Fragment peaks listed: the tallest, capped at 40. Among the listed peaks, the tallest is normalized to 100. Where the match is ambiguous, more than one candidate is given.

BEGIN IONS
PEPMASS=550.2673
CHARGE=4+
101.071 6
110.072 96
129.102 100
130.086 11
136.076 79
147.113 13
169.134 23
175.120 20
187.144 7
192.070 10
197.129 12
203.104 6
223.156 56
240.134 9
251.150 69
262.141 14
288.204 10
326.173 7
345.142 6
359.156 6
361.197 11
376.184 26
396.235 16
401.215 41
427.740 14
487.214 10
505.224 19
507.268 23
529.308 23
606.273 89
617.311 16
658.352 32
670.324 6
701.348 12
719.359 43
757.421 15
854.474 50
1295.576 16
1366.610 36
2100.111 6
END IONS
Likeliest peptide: HIQQYGTNHSEAILTENDK
Confidence in the match: 0.99
Formula: C93H144N28O34 | Calculated mass: 2197.0400 Da | Intensity explained: 70% | Backbone bonds with an ion: 11 of 18 | Source protein: Gamma-glutamyl phosphate reductase (proA, P39821) | Protein positions: 330-348 | Taxon: Bacillus subtilis
Ion assignments: 101.071 (immonium Q) | 110.072 (immonium H) | 129.102 (y(1)-H2O) | 130.086 (y(1)-NH3) | 136.076 (immonium Y) | 147.113 (y(1)) | 223.156 (a(2)) | 251.150 (b(2)) | 262.141 (y(2)) | 345.142 (internal TEN) | 359.156 (y(3)-NH3) | 361.197 (b(3)-H2O) | 376.184 (y(3)) | 487.214 (y(4)-H2O) | 505.224 (y(4)) | 507.268 (b(4)) | 606.273 (y(5)) | 670.324 (b(5)) | 701.348 (y(6)-H2O) | 719.359 (y(6)) | 1295.576 (b(11)) | 1366.610 (b(12))

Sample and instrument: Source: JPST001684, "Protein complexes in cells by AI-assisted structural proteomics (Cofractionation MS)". This one is from Bacillus subtilis subsp. subtilis str. 168. Conditions of this sample: strain: 168. The digesting enzyme was trypsin. What were the spectra measured on? Q Exactive.